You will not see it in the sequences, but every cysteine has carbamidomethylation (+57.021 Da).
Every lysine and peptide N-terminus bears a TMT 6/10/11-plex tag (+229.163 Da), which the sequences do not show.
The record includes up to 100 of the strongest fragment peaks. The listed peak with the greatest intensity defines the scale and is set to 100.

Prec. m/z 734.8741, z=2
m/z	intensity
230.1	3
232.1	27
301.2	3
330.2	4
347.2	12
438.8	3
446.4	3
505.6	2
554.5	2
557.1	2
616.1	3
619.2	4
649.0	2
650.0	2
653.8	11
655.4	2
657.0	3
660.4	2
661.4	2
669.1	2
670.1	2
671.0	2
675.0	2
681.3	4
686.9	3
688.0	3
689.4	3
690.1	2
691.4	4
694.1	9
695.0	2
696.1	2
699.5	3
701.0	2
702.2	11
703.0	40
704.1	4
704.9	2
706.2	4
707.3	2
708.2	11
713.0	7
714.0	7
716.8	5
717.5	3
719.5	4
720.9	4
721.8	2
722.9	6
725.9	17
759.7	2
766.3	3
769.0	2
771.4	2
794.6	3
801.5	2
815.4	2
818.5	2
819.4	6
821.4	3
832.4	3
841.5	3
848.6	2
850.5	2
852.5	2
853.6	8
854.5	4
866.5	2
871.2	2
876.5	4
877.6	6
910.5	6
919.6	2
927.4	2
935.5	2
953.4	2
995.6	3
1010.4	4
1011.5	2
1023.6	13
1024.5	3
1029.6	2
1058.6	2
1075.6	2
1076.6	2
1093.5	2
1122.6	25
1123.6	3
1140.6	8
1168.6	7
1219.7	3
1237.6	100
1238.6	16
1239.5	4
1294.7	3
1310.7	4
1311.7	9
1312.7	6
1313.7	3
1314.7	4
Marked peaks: 232.1 is y2; 347.2 is y3; 1010.4 is y9; 1168.6 is y11; 301.2 is b1; 910.5 is b7; 1023.6 is b8; 1122.6 is b9; 1237.6 is b10; 1294.7 is b11; 832.4 is y8-H2O; 1093.5 is y10-H2O; 1219.7 is b10-H2O; 995.6 is a8; 725.9 is precursor-H2O++; 1011.5 is y9 iso1; 1024.5 is b8 iso1; 1123.6 is b9 iso1; 1238.6 is b10 iso1
Putative IDs:
1. AGTCFSGLVN[Deamidated]GR [0.99]
Modifications: deamidation on N10
Calculated mass: 1467.7343 Da
From protein: Fibrillin-2 (Fbn2, Q61555)
Species: Mus musculus
Observed mass: 1467.734 Da
Stretches of unproven order: G2-T3, C4-G7

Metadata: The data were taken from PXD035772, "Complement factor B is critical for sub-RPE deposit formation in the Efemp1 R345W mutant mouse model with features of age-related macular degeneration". The sample was obtained from Mus musculus. The protein sample was treated with trypsin for digestion. Spectra were recorded on Orbitrap Fusion Lumos using CID fragmentation. Fragments were measured at unit resolution, so match them within 0.5 m/z.